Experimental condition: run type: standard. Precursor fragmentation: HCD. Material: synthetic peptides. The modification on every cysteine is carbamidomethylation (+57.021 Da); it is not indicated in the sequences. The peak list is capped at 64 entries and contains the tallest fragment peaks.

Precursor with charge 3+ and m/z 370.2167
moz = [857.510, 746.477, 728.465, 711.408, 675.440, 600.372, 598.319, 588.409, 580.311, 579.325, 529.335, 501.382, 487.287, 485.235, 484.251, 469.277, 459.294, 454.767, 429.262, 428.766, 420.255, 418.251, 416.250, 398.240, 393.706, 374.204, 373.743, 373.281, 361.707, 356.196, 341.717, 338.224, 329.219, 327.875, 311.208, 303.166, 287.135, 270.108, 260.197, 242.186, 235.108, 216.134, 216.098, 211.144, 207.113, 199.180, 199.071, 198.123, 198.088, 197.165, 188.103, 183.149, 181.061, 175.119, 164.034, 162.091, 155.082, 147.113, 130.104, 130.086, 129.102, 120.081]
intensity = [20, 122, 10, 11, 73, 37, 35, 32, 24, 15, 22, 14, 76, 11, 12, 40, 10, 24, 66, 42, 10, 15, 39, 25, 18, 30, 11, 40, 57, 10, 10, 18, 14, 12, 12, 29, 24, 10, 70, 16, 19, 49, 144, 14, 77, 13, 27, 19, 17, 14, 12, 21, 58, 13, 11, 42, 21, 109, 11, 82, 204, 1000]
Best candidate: FSQASSKILK
Probability: 0.99
Modifications: none | Chemical formula: C50H85N13O15 | Monoisotopic mass: 1107.6288 Da | Precursor error: -0.5 ppm | Share of listed intensity explained: 76% | Bond coverage: 7 of 9 | Observed mass: 1107.628 Da | Stretches of unproven order: F1-S2, S6-K7
Fragment matches: 120.081 = imm(F), 129.102 = y1-H2O, 216.098 = internal SQ, 746.477 = y7, 147.113 = y1, 130.086 = y1-NH3, 207.113 = a2, 675.440 = y6, 260.197 = y2, 429.262 = y8-NH3 2+, 216.134 = internal SK, 428.766 = y8-H2O 2+, 373.281 = y3, 416.250 = internal SSKI, 588.409 = y5, 374.204 = internal ASSK, 303.166 = internal SSK, 287.135 = internal SQA, 857.510 = y8-NH3, 198.123 = internal SK-H2O, 235.108 = b2, 338.224 = y6 2+, 198.088 = internal SQ-H2O, 242.186 = y2-H2O, 329.219 = y6-H2O 2+, 188.103 = internal SQ-CO, 373.743 = y7 2+, 130.104 = y1-H2O isotope, 728.465 = y7-H2O